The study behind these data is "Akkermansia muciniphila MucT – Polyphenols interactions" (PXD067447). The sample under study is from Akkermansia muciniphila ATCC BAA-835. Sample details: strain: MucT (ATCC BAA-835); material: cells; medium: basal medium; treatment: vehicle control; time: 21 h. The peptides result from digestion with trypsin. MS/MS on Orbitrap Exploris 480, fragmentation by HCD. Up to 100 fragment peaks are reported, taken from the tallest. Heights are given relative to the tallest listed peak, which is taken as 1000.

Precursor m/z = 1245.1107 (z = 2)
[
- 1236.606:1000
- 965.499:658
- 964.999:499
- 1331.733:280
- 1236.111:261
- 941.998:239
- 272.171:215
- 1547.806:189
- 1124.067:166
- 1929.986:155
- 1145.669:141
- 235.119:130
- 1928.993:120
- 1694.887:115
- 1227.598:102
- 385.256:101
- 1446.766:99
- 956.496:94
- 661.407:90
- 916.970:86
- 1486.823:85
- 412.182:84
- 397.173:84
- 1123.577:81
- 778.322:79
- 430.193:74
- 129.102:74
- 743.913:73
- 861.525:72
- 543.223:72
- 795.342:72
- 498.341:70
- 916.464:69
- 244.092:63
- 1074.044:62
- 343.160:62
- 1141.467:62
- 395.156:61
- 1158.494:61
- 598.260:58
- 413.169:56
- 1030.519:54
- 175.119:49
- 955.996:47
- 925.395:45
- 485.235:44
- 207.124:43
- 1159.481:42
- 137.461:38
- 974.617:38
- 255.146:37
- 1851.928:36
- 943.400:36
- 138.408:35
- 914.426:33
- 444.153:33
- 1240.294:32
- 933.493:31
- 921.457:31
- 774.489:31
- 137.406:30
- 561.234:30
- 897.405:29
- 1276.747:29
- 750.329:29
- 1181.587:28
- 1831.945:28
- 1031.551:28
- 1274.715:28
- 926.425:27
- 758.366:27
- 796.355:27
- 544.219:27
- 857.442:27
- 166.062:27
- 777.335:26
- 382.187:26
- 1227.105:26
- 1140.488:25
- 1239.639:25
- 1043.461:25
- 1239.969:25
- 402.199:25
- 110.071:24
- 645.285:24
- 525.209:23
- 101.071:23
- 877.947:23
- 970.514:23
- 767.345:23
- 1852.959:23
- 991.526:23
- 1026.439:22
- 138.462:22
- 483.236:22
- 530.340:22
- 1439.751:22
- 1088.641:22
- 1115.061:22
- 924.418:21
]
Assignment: QDVSMPHFTDGEGNLSLYLLPR
Confidence: very high, 99%
Elemental formula: C110H169N29O35S
Calculated mass: 2488.2057 Da
Precursor error: +0.5 ppm
Cleavages seen: 20 of 21
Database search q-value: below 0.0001
From protein: 1,4-alpha-glucan branching enzyme (Amuc_1751, B2UML3)
Location: 636-657
Taxon: Akkermansia muciniphila
Measured neutral mass: 2488.207 Da
Marked peaks:
- 101.071: a1
- 110.071: immonium H
- 175.119: y1
- 207.124: PH-CO internal
- 235.119: PH internal
- 244.092: b2
- 255.146: y2-NH3
- 272.171: y2
- 343.160: b3
- 382.187: PHF internal
- 385.256: y3
- 412.182: b4-H2O
- 413.169: b4-NH3
- 430.193: b4
- 483.236: PHFT internal
- 498.341: y4
- 543.223: b5-H2O
- 561.234: b5
- 598.260: PHFTD internal
- 661.407: y5
- 774.489: y6
- 777.335: b7-H2O
- 778.322: b7-NH3
- 795.342: b7
- 861.525: y7
- 916.464: y16 2+
- 916.970: y16 2+ 13C
- 924.418: b8-H2O
- 925.395: b8-NH3
- 955.996: y17-H2O 2+
- 956.496: y17-NH3 2+
- 964.999: y17 2+
- 965.499: y17 2+ 13C
- 974.617: y8
- 1026.439: b9-NH3
- 1030.519: y18 2+
- 1043.461: b9
- 1074.044: y19 2+
- 1088.641: y9
- 1115.061: y20-NH3 2+
- 1123.577: y20 2+
- 1140.488: b10-H2O
- 1141.467: b10-NH3
- 1145.669: y10
- 1158.494: b10
- 1236.111: parent-H2O 2+
- 1236.606: parent-NH3 2+
- 1274.715: y11
- 1331.733: y12
- 1446.766: y13
- 1547.806: y14
- 1694.887: y15
- 1831.945: y16
- 1928.993: y17
- 1929.986: y17 13C
Another precursor seems to contribute: SGKEQDIVLNMFKFDVPPSDPGTSLVSLSDRNLK, charge 3, m/z 1245.31; its peaks: b4 402.199, y4 530.340, b6 645.285, b7 758.366, b8 857.442, y14 1486.823, b16 1851.928